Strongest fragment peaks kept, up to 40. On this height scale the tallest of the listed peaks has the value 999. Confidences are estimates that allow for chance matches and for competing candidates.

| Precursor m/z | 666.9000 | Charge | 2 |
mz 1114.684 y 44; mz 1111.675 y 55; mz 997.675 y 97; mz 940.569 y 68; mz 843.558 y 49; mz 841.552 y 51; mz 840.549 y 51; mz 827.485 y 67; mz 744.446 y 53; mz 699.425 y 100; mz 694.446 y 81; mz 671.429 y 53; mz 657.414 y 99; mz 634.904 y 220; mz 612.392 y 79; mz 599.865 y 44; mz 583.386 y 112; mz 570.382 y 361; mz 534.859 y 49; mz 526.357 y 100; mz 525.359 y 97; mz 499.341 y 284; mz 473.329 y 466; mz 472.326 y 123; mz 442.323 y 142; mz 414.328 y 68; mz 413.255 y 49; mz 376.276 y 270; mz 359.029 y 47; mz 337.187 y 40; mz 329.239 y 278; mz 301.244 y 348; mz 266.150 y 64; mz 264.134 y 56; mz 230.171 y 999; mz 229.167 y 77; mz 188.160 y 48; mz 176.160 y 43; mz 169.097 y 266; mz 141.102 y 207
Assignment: (tmt)-VLM(ox)SSPPK(tmt)
Confidence in the match: probable, 90%
Modified residues: a TMT 6/10/11-plex tag on the N-terminus, oxidation on M3 and a TMT 6/10/11-plex tag on K8 | Formula: C54[13C]8H107N11[15N]2O16S | Calculated monoisotopic mass: 1331.7889 Da | Error: -2.6 ppm | Intensity explained: 64% | Backbone bonds with an ion: 7 of 7 | Protein: Nascent polypeptide-associated complex subunit alpha, muscle-specific form (Naca, P70670) | Location: 1711-1718 | Organism: Mus musculus | Measured neutral mass: 1331.785 Da | Residues the ladder does not order: none
Ions assigned: tag ion at 230.171, a1 at 301.244, b1 at 329.239, y1 at 376.276, a2 at 414.328, b2 at 442.323, y2 at 473.329, b3-CH4SO at 525.359, y3 at 570.382, b4-CH4SO at 612.392, precursor-CH4SO^2 at 634.904, y4 at 657.414, b5-CH4SO at 699.425, y5 at 744.446, y6-CH4SO at 827.485, y7-CH4SO at 940.569

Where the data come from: Derived from Mus musculus. Experimental condition: material: skeletal muscle. Peptides were generated by digestion with trypsin. For these measurements the instrument was Q Exactive HF.